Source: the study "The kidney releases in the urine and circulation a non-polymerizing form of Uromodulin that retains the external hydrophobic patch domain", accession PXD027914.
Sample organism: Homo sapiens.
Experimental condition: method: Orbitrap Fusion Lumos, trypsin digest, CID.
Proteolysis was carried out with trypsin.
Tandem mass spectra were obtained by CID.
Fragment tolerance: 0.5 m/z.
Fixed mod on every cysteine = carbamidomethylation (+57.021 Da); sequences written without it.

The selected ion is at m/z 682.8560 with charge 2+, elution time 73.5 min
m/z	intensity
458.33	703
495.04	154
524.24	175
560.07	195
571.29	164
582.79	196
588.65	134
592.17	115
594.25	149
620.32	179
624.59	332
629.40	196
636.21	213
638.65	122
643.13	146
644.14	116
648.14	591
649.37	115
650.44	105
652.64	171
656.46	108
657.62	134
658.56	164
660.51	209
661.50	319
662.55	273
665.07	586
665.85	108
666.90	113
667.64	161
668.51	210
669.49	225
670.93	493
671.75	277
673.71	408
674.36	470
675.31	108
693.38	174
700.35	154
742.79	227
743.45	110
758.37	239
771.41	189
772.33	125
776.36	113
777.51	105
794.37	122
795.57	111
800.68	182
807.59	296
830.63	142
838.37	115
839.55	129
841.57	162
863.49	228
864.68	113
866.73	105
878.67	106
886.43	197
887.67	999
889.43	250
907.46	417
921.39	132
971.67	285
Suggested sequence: SLTAEYEIPSVR
Conf.: 90%
Other possibilities: -
Chemical formula: C60H97N15O21
Monoisotopic mass: 1363.6983 Da
Precursor error: -0.7 ppm
Bonds covered: 4 of 11
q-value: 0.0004
Residues the ladder does not order: S1-E5, P9-R12
Matched peaks: 458.33 y4, 571.29 y5, 700.35 y6, 863.49 y7, 794.37 b7, 907.46 b8, 776.36 b7-18, 889.43 b8-18, 673.71 precursor-18^2+, 864.68 y7 iso1